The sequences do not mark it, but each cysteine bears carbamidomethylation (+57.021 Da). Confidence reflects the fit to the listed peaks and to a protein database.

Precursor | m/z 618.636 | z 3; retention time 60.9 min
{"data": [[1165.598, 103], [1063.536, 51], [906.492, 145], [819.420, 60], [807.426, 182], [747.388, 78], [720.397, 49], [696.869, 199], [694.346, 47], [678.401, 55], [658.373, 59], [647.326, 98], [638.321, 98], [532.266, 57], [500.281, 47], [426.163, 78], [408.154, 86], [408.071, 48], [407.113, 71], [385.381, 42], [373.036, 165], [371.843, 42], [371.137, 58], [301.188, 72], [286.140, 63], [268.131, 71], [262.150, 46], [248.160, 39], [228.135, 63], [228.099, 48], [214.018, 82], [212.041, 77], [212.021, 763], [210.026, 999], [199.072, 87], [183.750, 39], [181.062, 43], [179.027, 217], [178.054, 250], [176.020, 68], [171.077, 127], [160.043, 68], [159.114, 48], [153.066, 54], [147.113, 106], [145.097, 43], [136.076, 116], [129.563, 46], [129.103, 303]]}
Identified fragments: 147.113 (y(1) +K) | 248.160 (y(2) +T) | 720.397 (y(6)) | 807.426 (y(7) +S) | 906.492 (y(8) +V) | 1165.598 (y(10) +CV) | 647.326 (y(11)++ +Q) | 696.869 (y(12)++ +V) | 747.388 (y(13)++ +T) | 819.420 (y(15)++ +GS) | 129.103 (y(1)-H2O) | 638.321 (y(11)-H2O++) | 199.072 (b(2)-H2O)
Ranked matches:
1) ESGSTVQCVVSQSEKTK (prob. 0.99)
Mods: only the fixed ones
Formula: C74H128N22O31S
Neutral mass: 1852.886 Da
Order not shown by the fragments: E1-S2, G3-S4, C8-V9, Q12-K15

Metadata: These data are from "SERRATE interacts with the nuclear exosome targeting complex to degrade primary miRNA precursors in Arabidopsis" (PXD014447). The sample under study is from Arabidopsis thaliana. Co-immunoprecipitation with tagged NEXT complex subunits (ZCCHC8A, ZCCHC8B, RBM7) and SERRATE from Arabidopsis flowers was used to identify interaction partners, compared with control IPs in wild-type Col-0. The study tests whether SERRATE recruits the nuclear exosome targeting complex to degrade primary miRNA precursors. The proteins underwent trypsin digestion. Acquisition was done on Q Exactive.